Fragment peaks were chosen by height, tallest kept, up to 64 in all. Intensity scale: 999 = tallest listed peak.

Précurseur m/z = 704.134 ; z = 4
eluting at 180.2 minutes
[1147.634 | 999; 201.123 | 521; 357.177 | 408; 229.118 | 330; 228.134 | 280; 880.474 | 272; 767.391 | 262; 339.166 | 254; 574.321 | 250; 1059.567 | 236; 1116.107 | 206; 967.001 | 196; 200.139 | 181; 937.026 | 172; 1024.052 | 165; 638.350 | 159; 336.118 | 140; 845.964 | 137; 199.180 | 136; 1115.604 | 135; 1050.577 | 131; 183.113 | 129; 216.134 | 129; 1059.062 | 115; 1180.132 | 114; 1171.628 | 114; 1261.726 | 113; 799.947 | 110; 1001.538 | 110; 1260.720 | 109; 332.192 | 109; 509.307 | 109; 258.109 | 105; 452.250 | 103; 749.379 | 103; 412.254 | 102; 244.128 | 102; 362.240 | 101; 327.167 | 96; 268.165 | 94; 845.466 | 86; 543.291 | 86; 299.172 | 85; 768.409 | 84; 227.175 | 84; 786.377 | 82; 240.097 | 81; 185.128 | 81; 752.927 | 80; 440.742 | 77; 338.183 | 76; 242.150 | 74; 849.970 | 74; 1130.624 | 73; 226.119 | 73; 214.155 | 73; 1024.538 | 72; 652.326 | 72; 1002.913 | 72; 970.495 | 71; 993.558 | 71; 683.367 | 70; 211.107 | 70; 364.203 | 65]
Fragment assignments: 362.240 y3 +SKK; 509.307 y4 +F; 638.350 y5 +E; 767.391 y6 +E; 880.474 y7 +L; 440.742 y7^2; 993.558 y8 +I; 1050.577 y9 +G; 1147.634 y10 +P; 574.321 y10^2; 1260.720 y11 +L; 845.466 y14^2 +WDK; 967.001 y16^2 +NE; 1059.062 y18^2 +AI; 1115.604 y19^2 +L; 229.118 b2 +VE; 357.177 b3 +Q; 1024.052 b18^2; 749.379 y6-H2O; 211.107 b2-H2O; 339.166 b3-H2O; 201.123 a2; 185.128 int. LA; 199.180 int. IL-CO; 200.139 int. QV-CO; 214.155 int. QL-CO; 216.134 int. SK; 227.175 int. IL; 228.134 int. QV; 240.097 int. EQ-H2O; 242.150 int. QL; 244.128 int. DK; 258.109 int. EQ; 268.165 int. LPG; 299.172 int. AIN; 412.254 int. VQLA; 543.291 int. WDKL; 845.964 y14^2 iso1; 1059.567 y18^2 iso1; 1116.107 y19^2 iso1; 1261.726 y11 iso1
Rank 1: VEQVQLAINEWDKLPGILEEFSKK
Est. probability: 99%
Not ruled out: none
Formula: C129H205N31O39; Neutral mass: 2812.507 Da

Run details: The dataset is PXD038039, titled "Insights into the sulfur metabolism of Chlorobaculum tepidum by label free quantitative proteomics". organism=Chlorobaculum tepidum TLS. The sample: material: whole cell lysate; time: 40 hours post incubation. The peptides come from proteins digested with trypsin. Fragmented by HCD.